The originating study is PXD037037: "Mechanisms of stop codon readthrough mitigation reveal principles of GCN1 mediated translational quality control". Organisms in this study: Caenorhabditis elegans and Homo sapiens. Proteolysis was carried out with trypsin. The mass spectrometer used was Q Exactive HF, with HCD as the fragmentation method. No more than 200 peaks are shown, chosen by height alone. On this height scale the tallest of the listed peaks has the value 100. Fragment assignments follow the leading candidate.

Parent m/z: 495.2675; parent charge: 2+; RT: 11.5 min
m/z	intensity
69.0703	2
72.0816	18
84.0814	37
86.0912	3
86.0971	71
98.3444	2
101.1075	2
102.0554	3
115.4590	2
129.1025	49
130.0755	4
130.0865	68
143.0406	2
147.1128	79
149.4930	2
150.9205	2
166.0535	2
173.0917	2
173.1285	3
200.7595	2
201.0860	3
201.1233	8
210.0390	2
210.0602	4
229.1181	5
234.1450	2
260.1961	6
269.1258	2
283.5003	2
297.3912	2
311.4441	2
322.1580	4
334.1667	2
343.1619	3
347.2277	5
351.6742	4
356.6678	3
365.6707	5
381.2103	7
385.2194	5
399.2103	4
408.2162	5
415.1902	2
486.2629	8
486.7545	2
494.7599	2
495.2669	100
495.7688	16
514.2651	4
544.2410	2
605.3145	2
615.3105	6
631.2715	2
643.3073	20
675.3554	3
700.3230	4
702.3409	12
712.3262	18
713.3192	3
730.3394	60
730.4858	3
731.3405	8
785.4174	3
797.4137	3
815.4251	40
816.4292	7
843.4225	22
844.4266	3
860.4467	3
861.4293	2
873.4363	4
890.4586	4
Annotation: 72.0816 immonium V, 84.0814 immonium K-NH3, 86.0971 immonium L/I, 101.1075 immonium K, 102.0554 immonium E, 129.1025 y1-H2O, 130.0865 y1-NH3, 147.1128 y1, 201.1233 a2, 229.1181 b2, 260.1961 y2, 322.1580 b5^2+, 347.2277 y3, 356.6678 b6-H2O^2+, 365.6707 b6^2+, 381.2103 y6^2+, 385.2194 b3, 486.2629 precursor-H2O^2+, 486.7545 precursor-NH3^2+, 495.2669 precursor^2+, 495.7688 precursor^2+ isotope, 514.2651 b4, 605.3145 y5, 615.3105 a5, 643.3073 b5, 702.3409 a6, 712.3262 b6-H2O, 713.3192 b6-NH3, 730.3394 b6, 731.3405 b6 isotope, 815.4251 a7, 816.4292 a7 isotope, 843.4225 b7, 844.4266 b7 isotope, 873.4363 y7-NH3, 890.4586 y7
Best hit: VEREESIK - 0.99
PTMs: none
Precursor mass error: +1.5 ppm
Bond coverage: 7 of 7
Protein match: Large ribosomal subunit protein uL5B (rpl-11.2, Q19162)
Position in protein: 164-171
Measured neutral mass: 988.520 Da
Residues whose order the peaks leave open: none